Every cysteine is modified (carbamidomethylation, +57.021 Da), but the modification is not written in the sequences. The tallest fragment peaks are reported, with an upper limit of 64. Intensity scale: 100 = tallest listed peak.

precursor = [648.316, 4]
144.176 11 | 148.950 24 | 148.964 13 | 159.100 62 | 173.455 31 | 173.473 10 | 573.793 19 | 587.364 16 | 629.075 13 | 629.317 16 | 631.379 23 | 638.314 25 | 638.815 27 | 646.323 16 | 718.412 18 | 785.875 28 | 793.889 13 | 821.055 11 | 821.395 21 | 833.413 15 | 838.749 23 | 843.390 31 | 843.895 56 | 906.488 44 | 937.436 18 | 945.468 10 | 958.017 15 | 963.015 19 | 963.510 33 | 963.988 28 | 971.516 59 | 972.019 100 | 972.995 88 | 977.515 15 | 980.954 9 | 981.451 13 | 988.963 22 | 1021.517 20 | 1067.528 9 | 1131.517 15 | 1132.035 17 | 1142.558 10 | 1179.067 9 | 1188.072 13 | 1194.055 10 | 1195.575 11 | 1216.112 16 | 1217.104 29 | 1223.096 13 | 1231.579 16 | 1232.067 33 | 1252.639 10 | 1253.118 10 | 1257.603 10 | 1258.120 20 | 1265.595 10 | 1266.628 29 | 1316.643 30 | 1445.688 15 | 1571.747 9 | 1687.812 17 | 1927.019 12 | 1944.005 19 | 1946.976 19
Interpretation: ISITAQSSTDSAHESFTAAEGPARR
Reliability: 90%
Modifications: none
Calculated mass: 2589.2419 Da
Bonds covered: 8 of 24
Species: Mus musculus
Measured neutral mass: 2589.235 Da
Ions assigned: 159.10 is z1, 573.79 is z11++, 631.38 is c6, 638.31 is z12++, 638.82 is z12++ 13C, 718.41 is c7, 785.88 is z15++, 821.06 is z24+++, 821.40 is z24+++ 13C, 843.39 is z16++, 843.90 is z16++ 13C, 906.49 is c9, 937.44 is z18++, 980.95 is z19++, 981.45 is z19++ 13C, 1021.52 is c10, 1316.64 is c13, 1445.69 is c14

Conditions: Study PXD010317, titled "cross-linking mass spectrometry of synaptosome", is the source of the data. The material is from Mus musculus. The protease here was trypsin. Fragmentation: ETD; instrument: LTQ Orbitrap Elite.